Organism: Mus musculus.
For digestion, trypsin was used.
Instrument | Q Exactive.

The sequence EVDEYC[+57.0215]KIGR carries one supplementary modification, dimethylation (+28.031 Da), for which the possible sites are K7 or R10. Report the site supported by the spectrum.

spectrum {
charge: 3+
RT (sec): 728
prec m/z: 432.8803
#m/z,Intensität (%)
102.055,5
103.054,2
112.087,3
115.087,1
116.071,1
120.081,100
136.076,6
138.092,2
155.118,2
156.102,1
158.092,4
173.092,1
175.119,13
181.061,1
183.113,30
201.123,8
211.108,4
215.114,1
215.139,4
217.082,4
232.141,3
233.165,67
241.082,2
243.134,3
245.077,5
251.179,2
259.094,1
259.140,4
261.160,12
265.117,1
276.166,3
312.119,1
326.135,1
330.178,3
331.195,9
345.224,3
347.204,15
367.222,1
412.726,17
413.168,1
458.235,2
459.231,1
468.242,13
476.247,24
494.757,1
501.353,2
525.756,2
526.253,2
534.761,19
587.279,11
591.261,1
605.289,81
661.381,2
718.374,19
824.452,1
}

Site assignment: K7 (EVDEYC[+57.0215]K[+28.0313]IGR). The modification must be on K7, not on R10, to fit y1 at 175.119, y2 at 232.141 and y3 at 345.224.

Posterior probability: 0.90
Fragment annotation:
534.761,y8++
412.726,y6++
468.242,y7-H2O++
175.119,y1
331.195,y5++
201.123,a2
136.076,immonium Y
102.055,a1
158.092,y1-NH3
211.108,b2-H2O
345.224,y3
232.141,y2
112.087,immonium R-NH3
526.253,y8-NH3++
251.179,y4++
661.381,y5
501.353,y4
525.756,y8-H2O++
326.135,b3-H2O
824.452,y6
215.114,y2-NH3